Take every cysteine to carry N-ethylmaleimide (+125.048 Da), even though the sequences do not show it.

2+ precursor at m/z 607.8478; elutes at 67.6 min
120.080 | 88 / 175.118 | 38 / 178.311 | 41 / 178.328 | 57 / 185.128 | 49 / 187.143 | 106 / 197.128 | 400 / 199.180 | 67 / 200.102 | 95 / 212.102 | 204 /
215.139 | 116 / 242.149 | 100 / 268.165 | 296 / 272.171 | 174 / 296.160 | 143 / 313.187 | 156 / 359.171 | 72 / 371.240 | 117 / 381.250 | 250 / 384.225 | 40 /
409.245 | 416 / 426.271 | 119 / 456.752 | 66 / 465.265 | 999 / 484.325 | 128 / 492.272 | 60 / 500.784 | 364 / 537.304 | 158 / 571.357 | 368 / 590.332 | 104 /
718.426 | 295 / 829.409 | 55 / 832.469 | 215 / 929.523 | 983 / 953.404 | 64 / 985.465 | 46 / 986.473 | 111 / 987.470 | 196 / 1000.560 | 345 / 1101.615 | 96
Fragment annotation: 175.118 y1; 272.171 y2; 371.240 y3; 484.325 y4; 571.357 y5; 718.426 y6; 832.469 y7; 929.523 y8; 465.265 y8²⁺; 1000.560 y9; 500.784 y9²⁺; 1101.615 y10; 215.139 b2; 456.752 y8-NH3²⁺; 492.272 y9-NH3²⁺; 197.128 b2-H2O; 268.165 b3-H2O; 187.143 a2; 212.102 internal-PN; 359.171 internal-PNF; 120.080 imm F
Likeliest peptide: LTAPNFSLVPR (confidence 50%) / LTAPNFSIVPR (confidence 50%)
These differ only by I and L, which have the same mass.
Observed mass: 1213.681 Da

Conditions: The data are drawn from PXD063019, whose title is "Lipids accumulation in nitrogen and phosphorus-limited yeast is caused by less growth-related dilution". Species in the dataset: Yarrowia lipolytica and Rhodotorula toruloides. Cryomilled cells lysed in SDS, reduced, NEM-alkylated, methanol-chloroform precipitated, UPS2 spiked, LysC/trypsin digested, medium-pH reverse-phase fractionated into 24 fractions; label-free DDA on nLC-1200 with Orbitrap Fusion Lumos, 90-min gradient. For digestion, trypsin was used. Fragmentation technique: HCD.